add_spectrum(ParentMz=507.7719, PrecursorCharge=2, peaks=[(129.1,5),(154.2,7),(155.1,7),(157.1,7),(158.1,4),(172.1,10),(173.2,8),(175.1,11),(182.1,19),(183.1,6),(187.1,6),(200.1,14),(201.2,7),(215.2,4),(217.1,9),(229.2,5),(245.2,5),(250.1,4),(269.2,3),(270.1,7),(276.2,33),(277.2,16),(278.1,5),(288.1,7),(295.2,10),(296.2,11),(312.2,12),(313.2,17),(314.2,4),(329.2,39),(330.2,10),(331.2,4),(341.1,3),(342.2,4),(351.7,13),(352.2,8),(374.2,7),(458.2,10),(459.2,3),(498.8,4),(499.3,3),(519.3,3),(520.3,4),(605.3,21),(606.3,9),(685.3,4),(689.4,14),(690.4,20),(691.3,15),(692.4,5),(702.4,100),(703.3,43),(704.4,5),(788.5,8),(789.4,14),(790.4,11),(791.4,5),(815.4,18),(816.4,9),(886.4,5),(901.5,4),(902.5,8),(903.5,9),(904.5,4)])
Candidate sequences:
#1 QALPFEPGR (99%)
Chemical formula: C46H71N13O13; Monoisotopic mass: 1013.5294 Da; Precursor error: -0.2 ppm; Explained intensity: 56%; Protein match: 60 kDa inner membrane insertion protein (Tery_4710, Q10VQ1); Organism: Trichodesmium erythraeum; Neutral mass: 1013.529 Da
Ions assigned:
157.1  y1-H2O
172.1  a2
175.1  y1
182.1  b2-H2O
200.1  b2
215.2  y2-NH3
295.2  b3-H2O
296.2  b3-NH3
312.2  y3-NH3
313.2  b3
329.2  y3
351.7  y6^2
458.2  y4
459.2  y4 iso1
498.8  precursor-H2O^2
605.3  y5
606.3  y5 iso1
685.3  y6-NH3
702.4  y6
703.3  y6 iso1
815.4  y7
816.4  y7 iso1
886.4  y8

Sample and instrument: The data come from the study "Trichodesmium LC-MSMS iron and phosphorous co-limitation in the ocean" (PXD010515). Source organism: Trichodesmium erythraeum IMS101. The sample: strain: IMS101. The protease here was trypsin. Recorded on Orbitrap Fusion. Fragment m/z values are accurate only to about 0.5.